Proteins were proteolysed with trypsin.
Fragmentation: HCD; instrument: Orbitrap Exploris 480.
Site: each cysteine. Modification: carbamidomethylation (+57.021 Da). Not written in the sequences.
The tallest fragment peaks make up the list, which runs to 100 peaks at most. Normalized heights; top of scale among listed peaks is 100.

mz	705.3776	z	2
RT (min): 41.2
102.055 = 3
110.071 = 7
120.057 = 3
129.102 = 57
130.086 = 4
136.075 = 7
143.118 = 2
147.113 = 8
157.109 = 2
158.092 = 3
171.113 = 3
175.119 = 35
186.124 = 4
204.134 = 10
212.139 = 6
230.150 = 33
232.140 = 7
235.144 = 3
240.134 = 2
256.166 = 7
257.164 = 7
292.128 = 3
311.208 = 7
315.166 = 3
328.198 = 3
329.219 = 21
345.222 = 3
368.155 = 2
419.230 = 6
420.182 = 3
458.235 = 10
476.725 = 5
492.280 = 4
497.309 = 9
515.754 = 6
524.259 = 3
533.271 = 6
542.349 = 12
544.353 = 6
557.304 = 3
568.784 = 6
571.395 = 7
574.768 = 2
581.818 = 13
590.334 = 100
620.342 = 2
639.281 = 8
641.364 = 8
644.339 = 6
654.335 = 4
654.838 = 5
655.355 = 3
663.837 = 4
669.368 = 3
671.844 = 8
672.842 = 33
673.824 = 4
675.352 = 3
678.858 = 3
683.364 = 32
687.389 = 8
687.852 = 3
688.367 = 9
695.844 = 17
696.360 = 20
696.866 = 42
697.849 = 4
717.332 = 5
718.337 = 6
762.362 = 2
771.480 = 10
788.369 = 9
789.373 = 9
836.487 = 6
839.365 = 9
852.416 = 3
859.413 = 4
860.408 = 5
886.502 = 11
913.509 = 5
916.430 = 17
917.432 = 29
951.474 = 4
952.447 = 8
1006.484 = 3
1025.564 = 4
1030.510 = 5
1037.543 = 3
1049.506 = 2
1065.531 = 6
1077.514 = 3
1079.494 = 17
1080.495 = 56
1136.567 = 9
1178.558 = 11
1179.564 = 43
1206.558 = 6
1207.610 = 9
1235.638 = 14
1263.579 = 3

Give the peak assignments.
[(175.119, "y1 +R"), (345.222, "y3 +AV"), (571.395, "y5 +II"), (771.480, "y7 +AE"), (886.502, "y8 +D"), (590.334, "y10(2+) +HR"), (368.155, "b3 +TEH"), (524.259, "b4 +R"), (639.281, "b5 +D"), (839.365, "b7 +AE"), (420.182, "b7(2+)"), (952.447, "b8 +I"), (476.725, "b8(2+)"), (1065.531, "b9 +I"), (533.271, "b9(2+)"), (1136.567, "b10 +A"), (568.784, "b10(2+)"), (1235.638, "b11 +V"), (157.109, "y1-H2O"), (158.092, "y1-NH3"), (257.164, "y2-NH3"), (328.198, "y3-NH3"), (1025.564, "y9-NH3"), (581.818, "y10-NH3(2+)"), (1037.543, "a9"), (696.360, "parent-H2O(2+)"), (696.866, "parent-NH3(2+)"), (102.055, "E immonium"), (110.071, "H immonium")]

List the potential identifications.
* TEHRDAEIIAVR | 0.99

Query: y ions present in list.
y1, y3, y5, y7, y8 and y10.

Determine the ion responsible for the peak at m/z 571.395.
The peak at m/z 571.395 is the ion y5, which here means the last 5 residues (IIAVR), charge 1+.

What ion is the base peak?
The peak at m/z 590.334 comes from y10(2+), that is, the last 10 residues (HRDAEIIAVR), charge 2+.

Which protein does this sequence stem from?
START-like domain-containing protein (HMPREF2531_03812, A0A139KZL5, Bacteroides intestinalis), residues 52 to 63 (not unique: other genes encoding it, 3).